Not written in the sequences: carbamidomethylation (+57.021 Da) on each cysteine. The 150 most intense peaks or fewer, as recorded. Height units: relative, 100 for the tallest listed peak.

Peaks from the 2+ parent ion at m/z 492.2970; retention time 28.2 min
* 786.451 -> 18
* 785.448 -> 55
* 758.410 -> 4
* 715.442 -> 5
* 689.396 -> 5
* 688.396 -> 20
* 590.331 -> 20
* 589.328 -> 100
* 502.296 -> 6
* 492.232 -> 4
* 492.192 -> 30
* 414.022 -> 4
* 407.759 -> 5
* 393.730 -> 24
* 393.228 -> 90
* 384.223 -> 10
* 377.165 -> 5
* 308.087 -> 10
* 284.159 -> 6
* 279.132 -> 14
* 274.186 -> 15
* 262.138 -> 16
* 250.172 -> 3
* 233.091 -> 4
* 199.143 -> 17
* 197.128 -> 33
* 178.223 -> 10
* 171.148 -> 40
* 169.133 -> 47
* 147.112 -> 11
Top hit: VVPVSVEVR, 99%
Elemental formula: C44H78N12O13 | Calculated mass: 982.5811 Da | Precursor mass error: -1.7 ppm | Matched intensity: 80% | Organism: Mycolicibacterium smegmatis | Observed mass: 982.579 Da | Order not fixed by the main ion series: V6-E7, V8-R9
Interpreted peaks:
589.33  y5
393.23  y7^2
785.45  y7
169.13  int VP-CO
171.15  a2
197.13  int VP
393.73  y7^2 iso1
688.40  y6
590.33  y5 iso1
786.45  y7 iso1
199.14  b2
274.19  y2
384.22  y7-H2O^2
284.16  int PVS
502.30  y4
689.40  y6 iso1

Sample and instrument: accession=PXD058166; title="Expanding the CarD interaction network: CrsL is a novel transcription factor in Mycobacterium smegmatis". This one is from Mycolicibacterium smegmatis. Conditions of this sample: material: cells; genotype: wild type (untagged); time: stationary phase (24 h); medium: Middlebrook 7H9 with 0.2% glycerol and 0.05% Tween 80; extract: anti-FLAG immunoprecipitation eluate. Cleavage enzyme: trypsin. Instrument = Orbitrap Fusion Lumos; fragmentation = HCD.